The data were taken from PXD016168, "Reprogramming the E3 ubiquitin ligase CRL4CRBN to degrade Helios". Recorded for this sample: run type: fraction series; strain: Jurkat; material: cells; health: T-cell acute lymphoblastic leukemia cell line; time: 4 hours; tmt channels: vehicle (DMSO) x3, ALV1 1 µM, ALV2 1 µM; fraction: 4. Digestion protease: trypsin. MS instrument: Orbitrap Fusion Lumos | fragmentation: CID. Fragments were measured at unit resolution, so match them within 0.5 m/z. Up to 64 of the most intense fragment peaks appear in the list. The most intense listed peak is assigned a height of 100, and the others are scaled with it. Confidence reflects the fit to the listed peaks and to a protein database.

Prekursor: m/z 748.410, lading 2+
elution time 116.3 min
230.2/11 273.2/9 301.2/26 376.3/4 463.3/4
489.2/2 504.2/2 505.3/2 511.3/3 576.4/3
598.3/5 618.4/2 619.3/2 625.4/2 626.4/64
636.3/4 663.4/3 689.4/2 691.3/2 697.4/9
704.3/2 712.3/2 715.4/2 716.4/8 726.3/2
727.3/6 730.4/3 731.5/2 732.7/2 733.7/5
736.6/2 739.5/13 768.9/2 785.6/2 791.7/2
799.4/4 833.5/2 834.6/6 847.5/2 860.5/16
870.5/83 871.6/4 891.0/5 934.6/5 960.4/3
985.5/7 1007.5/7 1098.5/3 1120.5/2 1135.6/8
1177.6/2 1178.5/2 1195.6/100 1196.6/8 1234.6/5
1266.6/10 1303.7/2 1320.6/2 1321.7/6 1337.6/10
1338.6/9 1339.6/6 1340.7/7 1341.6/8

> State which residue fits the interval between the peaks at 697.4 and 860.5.
That is a gap of 163.1, so it matches tyrosine (Y) (residue mass 163.1).

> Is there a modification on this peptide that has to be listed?
Yes, as follows: a TMT 6/10/11-plex tag on the N-terminus.

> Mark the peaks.
273.2: a1, 301.2: b1, 489.2: y4, 511.3: b3, 618.4: y5-H2O, 626.4: b4, 636.3: y5, 697.4: b5, 739.5: precursor-H2O++, 799.4: y6, 860.5: b6, 870.5: y7, 871.6: y7 M+1, 985.5: y8, 1007.5: b7, 1098.5: y9, 1135.6: b8, 1177.6: y10-H2O, 1178.5: y10-NH3, 1195.6: y10, 1196.6: y10 M+1, 1234.6: b9, 1303.7: b10-H2O, 1321.7: b10

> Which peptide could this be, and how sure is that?
(+229.16)-APLDAYFQVSR
Confidence: high

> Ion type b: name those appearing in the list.
b1, b3, b4, b5, b6, b7, b8, b9 and b10.

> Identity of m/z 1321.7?
For m/z 1321.7, the assignment is b10: the first 10 residues (APLDAYFQVS), charge 1+.

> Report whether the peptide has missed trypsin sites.
None were missed.